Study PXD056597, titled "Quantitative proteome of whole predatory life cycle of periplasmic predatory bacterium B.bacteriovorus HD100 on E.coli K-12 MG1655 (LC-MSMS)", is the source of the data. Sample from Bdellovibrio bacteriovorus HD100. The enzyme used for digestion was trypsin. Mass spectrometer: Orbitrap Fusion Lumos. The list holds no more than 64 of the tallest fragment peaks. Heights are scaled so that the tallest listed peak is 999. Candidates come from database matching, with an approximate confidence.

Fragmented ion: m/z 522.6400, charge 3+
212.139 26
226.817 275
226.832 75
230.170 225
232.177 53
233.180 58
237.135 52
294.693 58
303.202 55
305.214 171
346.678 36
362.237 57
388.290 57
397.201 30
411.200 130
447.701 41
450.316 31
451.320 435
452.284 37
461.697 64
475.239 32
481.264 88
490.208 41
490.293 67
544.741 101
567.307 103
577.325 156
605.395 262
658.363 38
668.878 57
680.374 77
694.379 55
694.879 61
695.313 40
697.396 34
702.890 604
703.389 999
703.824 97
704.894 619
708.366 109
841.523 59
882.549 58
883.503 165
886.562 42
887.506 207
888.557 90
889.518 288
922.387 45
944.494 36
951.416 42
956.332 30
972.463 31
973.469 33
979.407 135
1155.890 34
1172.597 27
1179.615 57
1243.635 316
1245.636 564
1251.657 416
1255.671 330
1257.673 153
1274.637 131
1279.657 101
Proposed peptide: (tmtpro)-GQSMPRPGK(tmtpro)
Conf.: probable, 90%
Other candidates: -
Calculated mass: 1564.9005 Da | Intensity explained: 17% | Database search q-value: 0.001 | Protein's organism: Bdellovibrio bacteriovorus | Neutral mass: 1564.898 Da | Order taken from the database: P5-R6, P7-G8
Fragment assignments: 303.202 y3++, 305.214 whole tag, 362.237 b1, 451.320 y1, 481.264 b6++, 490.293 b2, 577.325 b3, 605.395 y3, 680.374 a4, 708.366 b4, 841.523 y5-NH3, 944.494 b6-NH3